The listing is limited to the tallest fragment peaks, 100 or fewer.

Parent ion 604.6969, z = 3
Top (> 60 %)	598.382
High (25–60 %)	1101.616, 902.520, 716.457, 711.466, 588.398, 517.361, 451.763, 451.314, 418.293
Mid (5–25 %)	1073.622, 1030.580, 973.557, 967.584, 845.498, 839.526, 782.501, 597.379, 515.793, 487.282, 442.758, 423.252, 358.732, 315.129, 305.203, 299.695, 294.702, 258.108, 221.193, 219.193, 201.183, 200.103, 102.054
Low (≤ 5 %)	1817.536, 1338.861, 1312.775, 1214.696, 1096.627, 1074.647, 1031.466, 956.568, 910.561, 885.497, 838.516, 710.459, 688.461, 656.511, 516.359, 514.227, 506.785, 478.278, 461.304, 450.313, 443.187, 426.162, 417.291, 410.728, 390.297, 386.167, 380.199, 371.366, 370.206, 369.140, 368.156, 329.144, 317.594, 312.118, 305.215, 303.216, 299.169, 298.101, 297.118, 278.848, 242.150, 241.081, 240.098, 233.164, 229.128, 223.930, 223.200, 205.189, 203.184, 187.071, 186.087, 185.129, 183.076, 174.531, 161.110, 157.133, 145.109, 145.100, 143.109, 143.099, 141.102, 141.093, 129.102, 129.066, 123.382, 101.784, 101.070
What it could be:
* [iTRAQ8plex]-IVAQEGAGALFK[iTRAQ8plex] [99%]
Modified residues: an iTRAQ 8-plex tag on the N-terminus and an iTRAQ 8-plex tag on K12
Elemental formula: C69[13C]14H138N20[15N]2O22
Error: -4.3 ppm
Explained intensity: 67%
Bonds covered: 11 of 11
Precursor neutral mass: 1811.069 Da
Fragment ions:
451.314 → y(1) +K[iTRAQ8plex]
598.382 → y(2) +F
299.695 → y(2)²⁺
711.466 → y(3) +L
782.501 → y(4) +A
839.526 → y(5) +G
910.561 → y(6) +A
967.584 → y(7) +G
1096.627 → y(8) +E
418.293 → b(1) +[iTRAQ8plex]-I
517.361 → b(2) +V
588.398 → b(3) +A
716.457 → b(4) +Q
845.498 → b(5) +E
902.520 → b(6) +G
973.557 → b(7) +A
1030.580 → b(8) +G
1101.616 → b(9) +A
1214.696 → b(10) +L
885.497 → b(6)-NH3
390.297 → a(1)
688.461 → a(4)
1073.622 → a(9)
129.066 → int(GA)
157.133 → int(AL-CO)
185.129 → int(AL)
186.087 → int(GAG)
187.071 → int(EG)
200.103 → int(AQ)
240.098 → int(QE-H2O)
242.150 → int(GAL)
258.108 → int(QE)
297.118 → int(QEG-H2O)
299.169 → int(VAQ)
315.129 → int(QEG)
329.144 → int(AQE)
386.167 → int(AQEG)
101.070 → Imm-Q
102.054 → Imm-E
305.215 → cleaved tag

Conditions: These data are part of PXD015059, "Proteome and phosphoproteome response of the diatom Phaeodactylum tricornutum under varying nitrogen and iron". Species of origin: Phaeodactylum tricornutum. Sample conditions: material: cells; fraction: fraction 4. Tandem mass spectra were obtained on LTQ Orbitrap Velos.